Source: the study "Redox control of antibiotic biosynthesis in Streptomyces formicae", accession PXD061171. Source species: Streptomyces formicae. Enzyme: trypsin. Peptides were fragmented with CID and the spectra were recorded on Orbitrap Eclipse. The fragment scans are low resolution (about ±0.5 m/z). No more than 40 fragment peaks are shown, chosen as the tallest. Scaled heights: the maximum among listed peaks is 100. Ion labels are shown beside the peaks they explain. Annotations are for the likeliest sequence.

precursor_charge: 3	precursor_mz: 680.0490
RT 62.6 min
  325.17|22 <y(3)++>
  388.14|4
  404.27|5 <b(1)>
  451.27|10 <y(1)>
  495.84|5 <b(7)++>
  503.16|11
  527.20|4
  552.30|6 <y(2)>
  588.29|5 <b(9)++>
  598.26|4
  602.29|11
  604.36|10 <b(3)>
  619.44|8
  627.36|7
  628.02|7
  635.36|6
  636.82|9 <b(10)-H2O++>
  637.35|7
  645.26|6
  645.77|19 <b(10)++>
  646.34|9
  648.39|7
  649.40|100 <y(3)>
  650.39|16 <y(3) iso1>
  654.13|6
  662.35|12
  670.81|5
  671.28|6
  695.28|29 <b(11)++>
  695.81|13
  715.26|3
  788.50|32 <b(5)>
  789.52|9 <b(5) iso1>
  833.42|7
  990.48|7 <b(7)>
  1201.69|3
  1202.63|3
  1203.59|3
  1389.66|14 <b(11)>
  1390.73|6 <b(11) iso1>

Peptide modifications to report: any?
Yes, report a TMTpro tag on the N-terminus and a TMTpro tag on K14.

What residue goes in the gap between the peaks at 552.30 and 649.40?
Taking the difference yields 97.10, in agreement with proline (P), residue mass 97.05.

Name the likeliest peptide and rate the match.
(tmtpro)-VEAALDSGQDVPTK(tmtpro)
Confidence: very high, 99%

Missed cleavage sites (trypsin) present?
No, none.

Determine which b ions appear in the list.
b1, b3, b5, b7, b9, b10 and b11.